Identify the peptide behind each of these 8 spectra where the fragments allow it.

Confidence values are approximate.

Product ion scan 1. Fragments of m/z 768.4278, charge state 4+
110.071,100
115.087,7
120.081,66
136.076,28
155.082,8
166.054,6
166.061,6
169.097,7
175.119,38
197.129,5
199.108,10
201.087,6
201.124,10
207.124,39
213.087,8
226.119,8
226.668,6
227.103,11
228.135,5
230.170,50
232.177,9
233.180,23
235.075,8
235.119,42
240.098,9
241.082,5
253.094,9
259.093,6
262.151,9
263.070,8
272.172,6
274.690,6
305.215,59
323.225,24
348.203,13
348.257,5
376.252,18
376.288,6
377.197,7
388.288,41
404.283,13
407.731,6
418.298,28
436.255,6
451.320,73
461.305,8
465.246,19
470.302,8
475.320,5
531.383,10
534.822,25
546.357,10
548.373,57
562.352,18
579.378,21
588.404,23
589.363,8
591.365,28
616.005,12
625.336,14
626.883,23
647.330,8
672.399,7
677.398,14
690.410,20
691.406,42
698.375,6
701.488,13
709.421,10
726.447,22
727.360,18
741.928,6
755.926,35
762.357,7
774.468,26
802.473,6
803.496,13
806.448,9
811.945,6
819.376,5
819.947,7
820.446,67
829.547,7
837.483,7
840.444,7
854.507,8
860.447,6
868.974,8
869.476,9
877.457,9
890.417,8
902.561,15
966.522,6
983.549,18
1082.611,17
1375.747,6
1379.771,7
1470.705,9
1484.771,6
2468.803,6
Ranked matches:
* [TMTpro]-AMK[TMTpro]ELAEEEPHLVEQFQK[TMTpro] with an M+2 precursor 99%
Peaks accounted for: imm(H) 110.07, imm(F) 120.08, tag ion 305.22, PHL internal 348.20, a1 348.26, b1 376.25, y1 451.32, b3^2 470.30, b4^2 534.82, y2-17 562.35, y2 579.38, b5^2 591.37, b11^3 625.34, b6^2 626.88, b7^2 691.41, y3-17 709.42, y3 726.45, b8^2 755.93, b9^2 820.45, y4-17 837.48, y4 854.51, b10^2 868.97, b10^2 M+1 869.48, y5-17 966.52, y5 983.55, y6 1082.61

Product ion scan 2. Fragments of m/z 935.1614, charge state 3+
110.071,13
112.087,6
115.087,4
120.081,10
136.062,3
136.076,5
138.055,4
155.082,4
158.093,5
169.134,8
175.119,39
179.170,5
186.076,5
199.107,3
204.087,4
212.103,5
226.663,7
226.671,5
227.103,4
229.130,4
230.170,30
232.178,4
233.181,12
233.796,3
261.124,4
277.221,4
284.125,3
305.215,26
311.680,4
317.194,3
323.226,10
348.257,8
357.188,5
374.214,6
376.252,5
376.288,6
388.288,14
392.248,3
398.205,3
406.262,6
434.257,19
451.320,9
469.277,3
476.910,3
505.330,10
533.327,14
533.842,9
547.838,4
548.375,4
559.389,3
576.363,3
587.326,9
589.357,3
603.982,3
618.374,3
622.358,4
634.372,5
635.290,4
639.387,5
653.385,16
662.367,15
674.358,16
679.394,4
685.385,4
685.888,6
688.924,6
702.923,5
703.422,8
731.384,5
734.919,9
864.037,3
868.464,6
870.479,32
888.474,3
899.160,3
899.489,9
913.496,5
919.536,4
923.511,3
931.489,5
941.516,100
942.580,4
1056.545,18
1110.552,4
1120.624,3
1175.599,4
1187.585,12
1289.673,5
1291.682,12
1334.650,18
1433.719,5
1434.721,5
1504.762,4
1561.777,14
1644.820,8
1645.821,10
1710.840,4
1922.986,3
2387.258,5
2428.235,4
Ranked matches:
* [TMTpro]-EVEK[TMTpro]M[Oxidation]GAVFMDAPVSGGVGAAR with an M+1 precursor 99%
Peaks accounted for: imm(R-17) 112.09, imm(F) 120.08, y1-17 158.09, y1 175.12, y2-17 229.13, DAP internal 284.13, tag ion 305.22, y3 317.19, y4-17 357.19, y4 374.21, PVSGG internal 398.21, a1 406.26, b1 434.26, a2 505.33, b2 533.33, b4^2 547.84, y7 587.33, a3 634.37, b3 662.37, y8 674.36, b7^2 685.39, b7^2 M+1 685.89, b8^2 734.92, y10 870.48, precursor-64^3 913.50, y11-18 923.51, b11^2 931.49, y11 941.52, y12 1056.55, y13 1187.59, y14 1334.65, y15 1433.72, y15 M+1 1434.72, y16 1504.76, y17 1561.78, y18-64 1644.82, y18-64 M+1 1645.82

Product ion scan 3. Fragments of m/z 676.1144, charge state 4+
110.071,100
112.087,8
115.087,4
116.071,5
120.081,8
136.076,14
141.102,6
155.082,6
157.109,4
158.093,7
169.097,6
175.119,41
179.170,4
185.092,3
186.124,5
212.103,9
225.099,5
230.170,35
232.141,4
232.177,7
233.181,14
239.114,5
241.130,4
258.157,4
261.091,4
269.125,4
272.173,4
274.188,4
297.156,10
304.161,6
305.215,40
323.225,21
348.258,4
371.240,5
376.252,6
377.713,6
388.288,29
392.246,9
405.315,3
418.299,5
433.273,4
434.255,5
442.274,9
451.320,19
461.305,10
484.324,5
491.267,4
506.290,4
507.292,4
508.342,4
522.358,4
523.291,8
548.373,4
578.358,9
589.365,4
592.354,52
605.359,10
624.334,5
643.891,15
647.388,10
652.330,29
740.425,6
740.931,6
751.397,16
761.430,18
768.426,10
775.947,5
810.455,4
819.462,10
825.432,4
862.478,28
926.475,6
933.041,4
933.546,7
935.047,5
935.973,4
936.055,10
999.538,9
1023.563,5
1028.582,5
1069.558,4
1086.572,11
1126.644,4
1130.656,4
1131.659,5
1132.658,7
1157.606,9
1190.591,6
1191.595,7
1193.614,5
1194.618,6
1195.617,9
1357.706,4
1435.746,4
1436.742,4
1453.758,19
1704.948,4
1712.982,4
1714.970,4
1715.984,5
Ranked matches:
* [TMTpro]-SMEVK[TMTpro]PAQASHTNYLLM[Oxidation]R with an M+1 precursor 99%
Peaks accounted for: imm(H) 110.07, imm(R-17) 112.09, imm(Y) 136.08, y1-18 157.11, y1-17 158.09, y1 175.12, y2-64 258.16, PAQ internal 297.16, tag ion 305.22, y3-64 371.24, b1 392.25, y4-64 484.32, b2 523.29, b5^2 592.35, a3 624.33, y5-64 647.39, b3 652.33, b8^2 740.43, b8^2 M+1 740.93, b4 751.40, y6-64 761.43, b9^2 775.95, b10-18^2 810.46, b10^2 819.46, y6 825.43, y7-64 862.48, y7 926.48, y8-64 999.54, y9-64 1086.57, y10-64 1157.61, y13-64 1453.76

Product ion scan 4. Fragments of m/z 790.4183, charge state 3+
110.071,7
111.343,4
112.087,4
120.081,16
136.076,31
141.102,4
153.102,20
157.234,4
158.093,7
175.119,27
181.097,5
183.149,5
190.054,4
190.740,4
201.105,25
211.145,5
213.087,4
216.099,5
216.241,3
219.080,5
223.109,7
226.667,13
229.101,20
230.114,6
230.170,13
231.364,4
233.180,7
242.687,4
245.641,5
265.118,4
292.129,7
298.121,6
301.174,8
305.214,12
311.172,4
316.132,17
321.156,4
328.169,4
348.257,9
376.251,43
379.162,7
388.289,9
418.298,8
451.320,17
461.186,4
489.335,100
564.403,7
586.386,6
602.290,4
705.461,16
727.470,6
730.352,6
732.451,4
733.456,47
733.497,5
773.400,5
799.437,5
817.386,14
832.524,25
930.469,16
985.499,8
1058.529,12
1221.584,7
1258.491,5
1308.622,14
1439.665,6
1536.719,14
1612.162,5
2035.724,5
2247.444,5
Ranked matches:
* [TMTpro]-ALPFVPMSYQLSQTYYR with an M+1 precursor 99%
Peaks accounted for: imm(R-17) 112.09, imm(F) 120.08, imm(Y) 136.08, y1-17 158.09, y1 175.12, LP-28 internal 183.15, PM-28 internal 201.11, LP internal 211.15, SQ internal 216.10, MS internal 219.08, PM internal 229.10, QT internal 230.11, TY internal 265.12, YQ internal 292.13, PMS-18 internal 298.12, tag ion 305.21, PMS internal 316.13, y2-17 321.16, VPM internal 328.17, a1 348.26, b1 376.25, SYQ internal 379.16, b2 489.34, b3 586.39, y4 602.29, a4 705.46, y5 730.35, b4 733.46, y6 817.39, b5 832.52, y7 930.47, y8 1058.53, y9 1221.58, y10 1308.62, y11 1439.67, y12 1536.72

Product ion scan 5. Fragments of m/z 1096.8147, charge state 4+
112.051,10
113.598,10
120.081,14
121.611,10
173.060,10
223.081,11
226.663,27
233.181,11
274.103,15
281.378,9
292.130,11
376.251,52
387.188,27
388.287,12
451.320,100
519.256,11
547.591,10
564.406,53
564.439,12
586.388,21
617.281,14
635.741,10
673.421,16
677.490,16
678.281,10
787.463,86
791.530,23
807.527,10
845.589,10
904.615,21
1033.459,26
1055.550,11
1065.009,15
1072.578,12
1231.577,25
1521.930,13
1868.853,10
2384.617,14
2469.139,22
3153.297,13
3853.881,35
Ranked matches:
* [TMTpro]-APISNPGMSEAGNFGGNSFM[Oxidation]PAN[Deamidated]GLTVAQNQVLNLIK[TMTpro] 50%
* [TMTpro]-APISNPGMSEAGNFGGN[Deamidated]SFM[Oxidation]PANGLTVAQNQVLNLIK[TMTpro] 10%
* [TMTpro]-APISNPGMSEAGN[Deamidated]FGGNSFM[Oxidation]PANGLTVAQNQVLNLIK[TMTpro] 10%
* [TMTpro]-APISNPGMSEAGNFGGNSFM[Oxidation]PANGLTVAQN[Deamidated]QVLNLIK[TMTpro] 10%
Peaks accounted for for the first candidate: imm(F) 120.08, b1 376.25, N[Deamidated]GLT internal 387.19, y1 451.32, y2 564.41, b3 586.39, b4 673.42, y3 677.49, b5 787.46, y4 791.53, y5 904.62, b8-17 1055.55, b8 1072.58

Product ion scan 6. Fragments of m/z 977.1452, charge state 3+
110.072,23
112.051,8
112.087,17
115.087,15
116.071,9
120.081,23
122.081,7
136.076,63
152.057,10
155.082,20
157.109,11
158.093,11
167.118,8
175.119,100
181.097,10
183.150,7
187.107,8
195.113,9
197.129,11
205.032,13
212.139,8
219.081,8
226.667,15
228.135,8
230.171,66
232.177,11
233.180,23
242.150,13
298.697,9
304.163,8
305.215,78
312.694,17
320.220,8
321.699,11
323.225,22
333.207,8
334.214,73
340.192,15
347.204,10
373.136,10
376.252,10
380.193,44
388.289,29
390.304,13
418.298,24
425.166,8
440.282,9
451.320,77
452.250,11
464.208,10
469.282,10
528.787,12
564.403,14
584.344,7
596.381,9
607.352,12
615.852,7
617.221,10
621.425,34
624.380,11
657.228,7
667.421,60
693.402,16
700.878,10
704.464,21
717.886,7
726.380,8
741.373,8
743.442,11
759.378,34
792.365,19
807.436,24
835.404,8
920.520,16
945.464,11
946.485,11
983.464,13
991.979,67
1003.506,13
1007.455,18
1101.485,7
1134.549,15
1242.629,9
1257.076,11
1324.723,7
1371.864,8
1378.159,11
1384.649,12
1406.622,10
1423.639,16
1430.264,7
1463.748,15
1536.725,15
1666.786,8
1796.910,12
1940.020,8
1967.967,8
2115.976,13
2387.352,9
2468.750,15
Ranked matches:
* [TMTpro]-LSYYDGMIQLNYRGGTPYNNER with an M+1 precursor 90%
Peaks accounted for: imm(R-17) 112.09, imm(Y) 136.08, y1-18 157.11, y1-17 158.09, y1 175.12, y2 304.16, tag ion 305.22, a1 390.30, b1 418.30, y6 792.37, b5 946.49, y17-17^2 983.46, y17^2 991.98, b6 1003.51, y9 1007.46, b7 1134.55, y12-17 1423.64, y13-17 1536.73

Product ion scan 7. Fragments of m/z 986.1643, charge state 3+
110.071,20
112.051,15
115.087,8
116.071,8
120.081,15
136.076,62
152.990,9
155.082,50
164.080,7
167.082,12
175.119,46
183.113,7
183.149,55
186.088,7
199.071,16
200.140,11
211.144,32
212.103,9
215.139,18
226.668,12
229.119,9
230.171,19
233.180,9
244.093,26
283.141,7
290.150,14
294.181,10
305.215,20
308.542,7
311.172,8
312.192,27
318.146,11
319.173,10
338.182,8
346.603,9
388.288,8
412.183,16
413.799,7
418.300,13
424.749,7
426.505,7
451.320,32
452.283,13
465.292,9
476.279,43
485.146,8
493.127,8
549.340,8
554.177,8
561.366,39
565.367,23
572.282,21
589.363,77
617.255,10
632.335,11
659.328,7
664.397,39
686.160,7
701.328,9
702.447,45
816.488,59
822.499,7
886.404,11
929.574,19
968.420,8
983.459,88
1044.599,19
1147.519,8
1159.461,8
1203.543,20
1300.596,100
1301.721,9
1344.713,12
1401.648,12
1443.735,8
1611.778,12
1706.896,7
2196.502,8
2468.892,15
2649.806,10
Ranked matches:
* [TMTpro]-GNILNLN[Deamidated]GAGDPLTPGYPANEYAYR with an M+1 precursor 90%
Peaks accounted for: imm(Y) 136.08, PG internal 155.08, y1 175.12, PL-28 internal 183.15, AN internal 186.09, PL internal 211.14, LT internal 215.14, LN[Deamidated] internal 229.12, NE internal 244.09, PAN internal 283.14, PLT-18 internal 294.18, tag ion 305.22, PLT internal 312.19, PGY internal 318.15, y2 338.18, PANE internal 412.18, b2 476.28, a3 561.37, y4 572.28, b3 589.36, y5 701.33, b4 702.45, b5 816.49, y7 886.40, b6 929.57, y8 983.46, b7 1044.60, y10 1203.54, y11 1300.60, b11 1344.71, y12 1401.65, y14 1611.78

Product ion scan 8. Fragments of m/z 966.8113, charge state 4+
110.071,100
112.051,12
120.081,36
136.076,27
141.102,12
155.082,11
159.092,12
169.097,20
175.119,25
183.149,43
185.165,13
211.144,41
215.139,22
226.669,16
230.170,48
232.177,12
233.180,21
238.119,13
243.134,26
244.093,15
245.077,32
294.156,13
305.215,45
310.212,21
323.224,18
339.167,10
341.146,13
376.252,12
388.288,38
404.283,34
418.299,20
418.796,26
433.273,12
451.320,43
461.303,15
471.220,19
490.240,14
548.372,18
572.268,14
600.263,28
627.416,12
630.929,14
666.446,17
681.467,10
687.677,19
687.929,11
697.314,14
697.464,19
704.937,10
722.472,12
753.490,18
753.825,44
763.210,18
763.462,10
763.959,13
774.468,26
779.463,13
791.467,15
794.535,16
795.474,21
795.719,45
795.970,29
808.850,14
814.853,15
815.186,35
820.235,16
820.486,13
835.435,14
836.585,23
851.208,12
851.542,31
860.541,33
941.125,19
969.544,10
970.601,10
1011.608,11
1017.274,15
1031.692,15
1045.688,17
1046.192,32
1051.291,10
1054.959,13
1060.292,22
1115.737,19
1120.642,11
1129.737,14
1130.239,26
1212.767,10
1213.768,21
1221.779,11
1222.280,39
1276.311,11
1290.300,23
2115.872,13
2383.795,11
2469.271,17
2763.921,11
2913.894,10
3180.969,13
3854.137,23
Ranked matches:
* [TMTpro]-VK[TMTpro]PTLIAVRPPVPLPAPSHPASTNEPIVLED with an M+1 precursor 70%
* [TMTpro]-VK[TMTpro]PTLIAVRPPVPLPAPSHPASTN[Deamidated]EPIVLED 10%
Either deamidation, or the instrument picked a heavier isotope.
Peaks accounted for for the first candidate: imm(H) 110.07, y2-18 245.08, tag ion 305.22, VPL internal 310.21, NEP internal 341.15, b1 404.28, b2^2 418.80, PASTN internal 471.22, PAPSH internal 490.24, PASTNE internal 600.26, b12^3 627.42, b6^2 630.93, b7^2 666.45, b14^3 697.46, b16^3 753.49, b16^3 M+1 753.83, b18^3 814.85, b18^3 M+1 815.19, b2 836.59, b19^3 860.54, b24^3 1017.27, b14^2 1045.69, b14^2 M+1 1046.19, b25^3 1060.29, b16^2 1129.74, b16^2 M+1 1130.24, b18-18^2 1212.77, b18^2 1221.78, b18^2 M+1 1222.28, b19^2 1290.30

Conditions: The sample was sourced from Homo sapiens. Sample details: strain: LNCaP; material: nuclear lysate. Digested with trypsin. The fragmentation method was HCD, and the measurements were made on Orbitrap Exploris 480.